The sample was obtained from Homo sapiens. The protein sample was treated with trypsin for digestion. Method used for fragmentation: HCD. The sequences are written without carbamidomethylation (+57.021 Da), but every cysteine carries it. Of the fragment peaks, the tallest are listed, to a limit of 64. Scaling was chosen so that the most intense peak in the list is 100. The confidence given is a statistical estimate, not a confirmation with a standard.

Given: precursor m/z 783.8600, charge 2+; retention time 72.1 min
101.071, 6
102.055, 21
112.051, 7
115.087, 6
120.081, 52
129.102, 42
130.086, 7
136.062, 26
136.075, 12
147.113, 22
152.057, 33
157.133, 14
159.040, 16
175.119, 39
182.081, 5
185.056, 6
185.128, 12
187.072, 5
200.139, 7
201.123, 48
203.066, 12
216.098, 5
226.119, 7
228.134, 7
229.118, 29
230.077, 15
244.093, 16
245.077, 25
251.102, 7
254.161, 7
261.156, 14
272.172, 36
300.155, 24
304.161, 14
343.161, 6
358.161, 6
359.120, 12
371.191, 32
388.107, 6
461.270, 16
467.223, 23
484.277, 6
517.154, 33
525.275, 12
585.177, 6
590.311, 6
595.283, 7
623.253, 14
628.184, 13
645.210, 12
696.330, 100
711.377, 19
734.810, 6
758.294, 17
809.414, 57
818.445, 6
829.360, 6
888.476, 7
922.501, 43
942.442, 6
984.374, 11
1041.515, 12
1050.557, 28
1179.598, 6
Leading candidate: [Carbamyl]-DDNEQLITQYER - firm
Elemental formula: C64H99N19O27 | Error: +6.2 ppm | Explained intensity: 44% | Bonds covered: 10 of 11 | Protein match: C-Jun-amino-terminal kinase-interacting protein 4 (SPAG9, O60271) | Position in protein: 80-91 | Species: Homo sapiens | Precursor neutral mass: 1565.705 Da
Fragment ions:
175.119: y1 +R
304.161: y2 +E
467.223: y3 +Y
595.283: y4 +Q
696.330: y5 +T
809.414: y6 +I
922.501: y7 +L
1050.557: y8 +Q
1179.598: y9 +E
159.040: b1 +[Carbamyl]-D
388.107: b3 +DN
517.154: b4 +E
645.210: b5 +Q
758.294: b6 +L
628.184: b5-NH3
359.120: int(DNE)
371.191: int(EQL)
484.277: int(EQLI)
101.071: Imm-Q
102.055: Imm-E
136.075: Imm-Y